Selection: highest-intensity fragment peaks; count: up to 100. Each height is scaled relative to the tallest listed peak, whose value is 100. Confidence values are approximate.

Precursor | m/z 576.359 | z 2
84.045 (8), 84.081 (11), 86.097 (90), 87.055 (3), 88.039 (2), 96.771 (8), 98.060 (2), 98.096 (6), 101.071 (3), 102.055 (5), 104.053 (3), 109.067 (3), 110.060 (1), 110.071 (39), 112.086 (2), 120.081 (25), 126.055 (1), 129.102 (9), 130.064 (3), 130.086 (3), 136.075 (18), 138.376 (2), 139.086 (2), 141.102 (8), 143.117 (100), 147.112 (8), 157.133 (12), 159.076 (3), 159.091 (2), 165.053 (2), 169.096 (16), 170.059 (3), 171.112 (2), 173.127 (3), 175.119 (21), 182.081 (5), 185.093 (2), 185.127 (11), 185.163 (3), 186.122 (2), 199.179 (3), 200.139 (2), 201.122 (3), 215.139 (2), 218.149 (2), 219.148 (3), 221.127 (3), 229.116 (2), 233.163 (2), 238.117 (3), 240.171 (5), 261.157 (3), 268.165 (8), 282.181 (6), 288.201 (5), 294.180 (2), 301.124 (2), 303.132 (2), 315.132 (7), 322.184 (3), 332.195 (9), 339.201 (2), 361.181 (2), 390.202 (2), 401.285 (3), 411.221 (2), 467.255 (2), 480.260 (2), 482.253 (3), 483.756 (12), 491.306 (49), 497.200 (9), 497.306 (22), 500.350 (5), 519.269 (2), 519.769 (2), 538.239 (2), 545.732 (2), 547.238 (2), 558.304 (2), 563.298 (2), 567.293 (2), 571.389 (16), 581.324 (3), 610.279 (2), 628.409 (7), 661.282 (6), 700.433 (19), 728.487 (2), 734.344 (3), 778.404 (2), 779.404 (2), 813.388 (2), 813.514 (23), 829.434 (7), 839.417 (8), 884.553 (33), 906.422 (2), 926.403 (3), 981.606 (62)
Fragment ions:
175.119 → y1
288.201 → y2
401.285 → y3
500.350 → y4
571.389 → y5
700.433 → y6
813.514 → y7
884.553 → y8
981.606 → y9
491.306 → y9^2+
171.112 → b1
268.165 → b2
339.201 → b3
581.324 → b5
143.117 → a1
240.171 → a2
141.102 → int(PA-CO)
157.133 → int(AL-CO)
169.096 → int(PA)
185.127 → int(AL)
282.181 → int(PAL)
411.221 → int(PALE)
84.045 → imm. E-H2O
86.097 → imm. L/I
102.055 → imm. E
112.086 → imm. R-NH3
Match: (cam)-LPALEAVLLR [0.90]
Formula: C53H94N14O14
Theoretical neutral mass: 1150.7074 Da
Intensity explained: 60%
Bond coverage: 9 of 9
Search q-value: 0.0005
Order taken from the database: none

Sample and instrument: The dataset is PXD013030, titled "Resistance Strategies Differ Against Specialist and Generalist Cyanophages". Experimental condition: organism: Synechococcus; treatment: cyanophage infection. Peptides were produced with trypsin as the protease. The peptide ions were fragmented by HCD; the mass spectrometer was Q Exactive.